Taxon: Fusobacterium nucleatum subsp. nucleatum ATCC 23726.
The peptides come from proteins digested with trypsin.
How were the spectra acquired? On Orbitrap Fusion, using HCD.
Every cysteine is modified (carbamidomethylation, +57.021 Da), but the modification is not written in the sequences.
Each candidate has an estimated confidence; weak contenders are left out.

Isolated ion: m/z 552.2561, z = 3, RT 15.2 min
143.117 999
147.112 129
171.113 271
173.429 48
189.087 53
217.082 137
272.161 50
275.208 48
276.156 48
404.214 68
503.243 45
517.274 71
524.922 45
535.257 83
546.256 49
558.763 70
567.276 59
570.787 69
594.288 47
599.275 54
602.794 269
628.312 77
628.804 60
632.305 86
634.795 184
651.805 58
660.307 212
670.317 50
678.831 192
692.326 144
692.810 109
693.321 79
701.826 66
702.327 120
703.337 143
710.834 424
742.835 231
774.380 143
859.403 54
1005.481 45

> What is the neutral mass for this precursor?
Applying (m/z − 1.00728) × 3 yields 1653.746 Da.

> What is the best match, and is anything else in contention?
GLTDAQM[Oxidation]DDRM[Oxidation]NKK (confidence 99%)

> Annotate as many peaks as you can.
a2 143.117, y12-64^2 710.834, b2 171.113, y10-64^2 602.794, y12^2 742.835, y10^2 634.795, internal TD 217.082, y1 147.112, y6^2 404.214, y9-64^2 567.276, y9^2 599.275, internal TD-28 189.087, b3 272.161, prec-18^3 546.256, y2 275.208, y8-64 1005.481
Probably co-isolated: DSQAADDQVR/2 at m/z 552.75, with y4 517.274, y5 632.305, y6 703.337, y7 774.380